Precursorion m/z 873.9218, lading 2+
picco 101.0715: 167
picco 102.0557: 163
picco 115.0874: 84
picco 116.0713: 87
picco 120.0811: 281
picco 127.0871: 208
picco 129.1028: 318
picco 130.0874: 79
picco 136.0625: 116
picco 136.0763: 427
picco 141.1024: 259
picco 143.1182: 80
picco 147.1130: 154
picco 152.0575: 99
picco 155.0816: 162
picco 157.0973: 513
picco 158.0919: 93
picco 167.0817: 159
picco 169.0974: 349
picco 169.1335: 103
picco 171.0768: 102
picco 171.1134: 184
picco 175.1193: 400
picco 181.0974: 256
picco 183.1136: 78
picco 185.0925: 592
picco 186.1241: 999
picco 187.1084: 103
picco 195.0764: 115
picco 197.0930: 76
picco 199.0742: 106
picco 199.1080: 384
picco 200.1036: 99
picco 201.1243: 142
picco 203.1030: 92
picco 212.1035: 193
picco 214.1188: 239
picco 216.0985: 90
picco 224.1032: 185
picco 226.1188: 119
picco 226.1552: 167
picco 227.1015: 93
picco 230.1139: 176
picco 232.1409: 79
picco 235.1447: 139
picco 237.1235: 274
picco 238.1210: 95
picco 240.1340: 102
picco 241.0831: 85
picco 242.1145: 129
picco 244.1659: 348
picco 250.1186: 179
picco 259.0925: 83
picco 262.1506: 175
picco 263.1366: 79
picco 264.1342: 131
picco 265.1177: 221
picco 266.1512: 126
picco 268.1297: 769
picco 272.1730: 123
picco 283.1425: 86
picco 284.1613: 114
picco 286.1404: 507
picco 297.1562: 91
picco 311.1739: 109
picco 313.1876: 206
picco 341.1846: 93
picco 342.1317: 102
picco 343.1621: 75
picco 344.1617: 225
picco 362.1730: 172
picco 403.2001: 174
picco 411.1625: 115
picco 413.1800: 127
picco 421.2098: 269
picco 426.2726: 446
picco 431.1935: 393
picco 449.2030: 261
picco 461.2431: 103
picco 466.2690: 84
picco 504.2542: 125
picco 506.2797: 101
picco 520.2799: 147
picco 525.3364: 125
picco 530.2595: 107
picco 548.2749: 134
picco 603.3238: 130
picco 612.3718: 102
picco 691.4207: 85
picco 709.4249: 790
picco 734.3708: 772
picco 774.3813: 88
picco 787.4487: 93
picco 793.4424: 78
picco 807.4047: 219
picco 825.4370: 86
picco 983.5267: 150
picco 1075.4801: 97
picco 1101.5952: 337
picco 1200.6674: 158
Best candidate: SPTYVTQYPSVLS[+79.9663]PK, probability 99%
Precursor error: +0.8 ppm | Neutral mass: 1745.829 Da | Residues whose order the peaks leave open: S1-P2, T6-Y8, P9-L12
Peak annotations:
Imm-Q 101.0715
y1-H2O 129.1028
y1-NH3 130.0874
Imm-Y 136.0763
y1 147.1130
a2 157.0973
b2-H2O 167.0817
b2 185.0925
y2-H2O 226.1552
y2 244.1659
internal-PSV-H2O 266.1512
b3-H2O 268.1297
internal-PSV 284.1613
b3 286.1404
y3-H3PO4 313.1876
internal-PTY-H2O 344.1617
internal-PTY 362.1730
y3 411.1625
a4 421.2098
y4-H3PO4 426.2726
b4-H2O 431.1935
b4 449.2030
internal-PTYV 461.2431
a5 520.2799
y5-H3PO4 525.3364
b5-H2O 530.2595
b5 548.2749
y6-H3PO4 612.3718
y7-H3PO4 709.4249
y7 807.4047
y10-H3PO4 1101.5952
y11-H3PO4 1200.6674

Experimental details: Sample organism: Neurospora crassa. Conditions of this sample: strain: FGSC 2489; genotype: wild type; medium: Vogel's salts, pre-grown on 2% sucrose; treatment: no carbon; time: 1 hour; extract: IMAC phosphopeptide enrichment. Acquisition instrument: Q Exactive.